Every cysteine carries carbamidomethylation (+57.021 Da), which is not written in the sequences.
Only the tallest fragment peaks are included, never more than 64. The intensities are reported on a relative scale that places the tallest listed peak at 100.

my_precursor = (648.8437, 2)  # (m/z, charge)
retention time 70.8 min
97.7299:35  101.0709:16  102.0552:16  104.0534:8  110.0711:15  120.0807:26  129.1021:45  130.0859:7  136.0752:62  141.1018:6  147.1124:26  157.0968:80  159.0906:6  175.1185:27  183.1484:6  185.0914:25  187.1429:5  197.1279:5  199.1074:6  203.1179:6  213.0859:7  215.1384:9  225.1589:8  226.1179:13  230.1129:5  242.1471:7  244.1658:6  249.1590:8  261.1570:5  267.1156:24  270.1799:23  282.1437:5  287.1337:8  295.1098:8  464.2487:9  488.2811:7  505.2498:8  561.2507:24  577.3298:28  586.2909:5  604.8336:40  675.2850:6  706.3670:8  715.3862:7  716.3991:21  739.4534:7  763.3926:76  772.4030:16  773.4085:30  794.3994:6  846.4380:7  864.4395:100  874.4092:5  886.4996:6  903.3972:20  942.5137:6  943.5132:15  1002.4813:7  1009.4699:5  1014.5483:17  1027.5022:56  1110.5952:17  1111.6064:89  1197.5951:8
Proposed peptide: VGLYTGEISTTR - 0.99
Modifications: none
Elemental formula: C56H93N15O20
Calculated mass: 1295.6721 Da
Matched intensity: 44%
Bond coverage: 8 of 11
Observed mass: 1295.673 Da
Peak assignments:
864.4395  y8
157.0968  b2
763.3926  y7
136.0752  imm(Y)
1027.5022  y9
129.1021  a2
577.3298  y5
175.1185  y1
270.1799  b3
102.0552  imm(E)
464.2487  y4
706.3670  y6
505.2498  y9-H2O++

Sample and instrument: Sample organism: Mus musculus. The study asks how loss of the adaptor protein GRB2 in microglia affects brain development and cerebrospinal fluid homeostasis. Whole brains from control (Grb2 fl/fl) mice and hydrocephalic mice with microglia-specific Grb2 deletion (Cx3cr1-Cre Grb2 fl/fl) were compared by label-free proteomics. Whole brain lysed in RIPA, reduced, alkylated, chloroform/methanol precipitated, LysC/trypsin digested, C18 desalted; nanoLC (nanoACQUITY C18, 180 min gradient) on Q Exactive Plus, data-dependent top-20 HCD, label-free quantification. The sample: material: whole brain; genotype: microglia-specific Grb2 knockout (Cx3cr1-Cre Grb2 fl/fl); health: hydrocephalus. The peptides come from proteins digested with trypsin. Spectra were acquired by HCD fragmentation; the instrument was Q Exactive Plus.